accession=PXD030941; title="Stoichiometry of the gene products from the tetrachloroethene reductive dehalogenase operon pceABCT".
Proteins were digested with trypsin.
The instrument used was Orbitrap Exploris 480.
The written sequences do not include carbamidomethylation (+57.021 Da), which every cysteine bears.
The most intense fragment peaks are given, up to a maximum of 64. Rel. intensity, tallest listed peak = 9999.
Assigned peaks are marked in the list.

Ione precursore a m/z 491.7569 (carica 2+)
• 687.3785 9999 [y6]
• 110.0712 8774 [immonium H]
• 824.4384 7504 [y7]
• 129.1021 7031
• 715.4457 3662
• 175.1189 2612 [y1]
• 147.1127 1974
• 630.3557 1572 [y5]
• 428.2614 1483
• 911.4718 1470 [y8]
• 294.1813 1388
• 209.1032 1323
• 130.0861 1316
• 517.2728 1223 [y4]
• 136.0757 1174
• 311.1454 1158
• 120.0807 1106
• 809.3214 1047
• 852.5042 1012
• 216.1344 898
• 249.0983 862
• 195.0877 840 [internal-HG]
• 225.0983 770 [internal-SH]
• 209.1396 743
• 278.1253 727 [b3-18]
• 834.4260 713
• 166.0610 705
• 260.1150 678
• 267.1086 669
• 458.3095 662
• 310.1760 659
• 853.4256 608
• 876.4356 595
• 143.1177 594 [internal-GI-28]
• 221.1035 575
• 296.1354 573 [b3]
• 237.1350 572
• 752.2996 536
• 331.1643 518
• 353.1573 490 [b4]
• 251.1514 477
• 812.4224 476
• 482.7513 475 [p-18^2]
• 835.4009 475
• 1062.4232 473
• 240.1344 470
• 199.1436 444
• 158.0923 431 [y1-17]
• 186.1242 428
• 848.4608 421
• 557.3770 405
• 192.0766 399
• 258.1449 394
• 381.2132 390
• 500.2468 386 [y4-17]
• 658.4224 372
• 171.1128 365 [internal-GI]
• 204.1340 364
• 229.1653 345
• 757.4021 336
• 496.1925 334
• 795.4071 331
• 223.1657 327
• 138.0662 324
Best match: ASHGINLDR - 0.99
Molecular formula: C40H67N15O14 | Precursor error: +0.1 ppm | Stretches of unproven order: N6-D8